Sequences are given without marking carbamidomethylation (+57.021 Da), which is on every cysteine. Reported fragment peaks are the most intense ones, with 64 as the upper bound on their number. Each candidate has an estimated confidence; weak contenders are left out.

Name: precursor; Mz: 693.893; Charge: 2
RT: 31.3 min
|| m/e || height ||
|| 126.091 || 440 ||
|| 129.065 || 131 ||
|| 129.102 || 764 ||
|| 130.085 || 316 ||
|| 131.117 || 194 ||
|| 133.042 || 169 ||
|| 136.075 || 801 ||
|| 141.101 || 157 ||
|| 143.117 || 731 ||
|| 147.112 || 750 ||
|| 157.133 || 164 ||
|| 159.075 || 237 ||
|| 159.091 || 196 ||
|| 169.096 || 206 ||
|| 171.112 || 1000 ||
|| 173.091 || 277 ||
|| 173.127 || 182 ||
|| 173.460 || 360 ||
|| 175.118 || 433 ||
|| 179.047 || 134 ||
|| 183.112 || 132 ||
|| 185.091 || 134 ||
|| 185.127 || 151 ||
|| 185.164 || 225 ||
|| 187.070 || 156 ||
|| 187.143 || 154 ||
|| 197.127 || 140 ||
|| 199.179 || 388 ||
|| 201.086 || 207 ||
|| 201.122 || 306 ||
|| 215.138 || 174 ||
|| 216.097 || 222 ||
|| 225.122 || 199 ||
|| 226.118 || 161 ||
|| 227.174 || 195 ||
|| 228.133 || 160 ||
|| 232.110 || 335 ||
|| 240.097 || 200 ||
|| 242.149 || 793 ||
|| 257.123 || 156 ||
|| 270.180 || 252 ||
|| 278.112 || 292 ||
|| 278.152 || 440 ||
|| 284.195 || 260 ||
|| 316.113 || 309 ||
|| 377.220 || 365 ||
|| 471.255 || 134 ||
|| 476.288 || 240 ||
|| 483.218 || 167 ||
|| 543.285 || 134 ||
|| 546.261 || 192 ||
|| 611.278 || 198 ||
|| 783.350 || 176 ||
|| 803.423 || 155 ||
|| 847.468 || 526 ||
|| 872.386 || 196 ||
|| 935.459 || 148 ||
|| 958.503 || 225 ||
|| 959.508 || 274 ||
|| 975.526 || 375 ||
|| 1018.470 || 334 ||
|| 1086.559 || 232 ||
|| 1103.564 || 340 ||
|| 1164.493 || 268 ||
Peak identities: 147.112 = y1 | 278.152 = y2 | 377.220 = y3 | 476.288 = y4 | 847.468 = y8 | 975.526 = y9 | 171.112 = b2 | 284.195 = b3 | 129.102 = y1-H2O | 130.085 = y1-NH3 | 958.503 = y9-NH3 | 1086.559 = y10-NH3 | 543.285 = y10-H2O++ | 143.117 = a2 | 959.508 = y9-NH3 isotope
Possible peptides:
1) AVIQQGTNVVVMK [99%]
Formula: C60H107N17O18S
Theoretical neutral mass: 1385.7701 Da
Matched intensity: 36%
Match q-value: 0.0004
Measured neutral mass: 1385.771 Da
Residues whose order the peaks leave open: A1-V2, G6-V9

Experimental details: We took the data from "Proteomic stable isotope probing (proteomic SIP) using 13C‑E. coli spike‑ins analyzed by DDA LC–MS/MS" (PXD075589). Recorded for this sample: organism: mouse gut microbiome with Escherichia coli spike-in; material: feces peptides spiked with E. coli peptides; treatment: 13C-labeled E. coli peptide spike-in; dose: 50 atom% 13C. Enzyme used for proteolysis: trypsin. The mass spectrometer used was Orbitrap Fusion, with HCD as the fragmentation method.